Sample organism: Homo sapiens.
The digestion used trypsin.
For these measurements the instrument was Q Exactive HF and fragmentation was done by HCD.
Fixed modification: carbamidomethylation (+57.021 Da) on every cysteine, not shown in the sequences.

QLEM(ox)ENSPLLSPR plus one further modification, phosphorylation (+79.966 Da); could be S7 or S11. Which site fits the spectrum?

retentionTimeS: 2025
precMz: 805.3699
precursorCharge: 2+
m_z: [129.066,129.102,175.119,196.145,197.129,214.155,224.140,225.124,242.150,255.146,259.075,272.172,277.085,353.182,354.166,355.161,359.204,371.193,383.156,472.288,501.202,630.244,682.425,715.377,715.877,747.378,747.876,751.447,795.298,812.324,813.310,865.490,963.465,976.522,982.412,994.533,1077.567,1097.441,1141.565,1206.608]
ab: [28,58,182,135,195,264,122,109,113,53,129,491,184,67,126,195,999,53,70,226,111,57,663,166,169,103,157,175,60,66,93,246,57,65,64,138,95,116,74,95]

The residue carrying it is S7: QLEM(ox)ENS(ph)PLLSPR. S7 accounts for y3 at 359.204, y4 at 472.288 and y6 at 682.425, which S11 cannot do.

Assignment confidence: near certain, 99%
What each peak is:
mz,ion
359.204,y3
682.425,y6
272.172,y2
214.155,a2
865.490,y8-98
472.288,y4
277.085,internal EM(ox)
175.119,y1
751.447,y7-98
994.533,y9-98
259.075,internal EM(ox)-18
354.166,b3-17
224.140,b2-18
242.150,b2
501.202,b4-17
225.124,b2-17
1141.565,y10-98
353.182,b3-18
630.244,b5-17
963.465,y8
255.146,y2-17
371.193,b3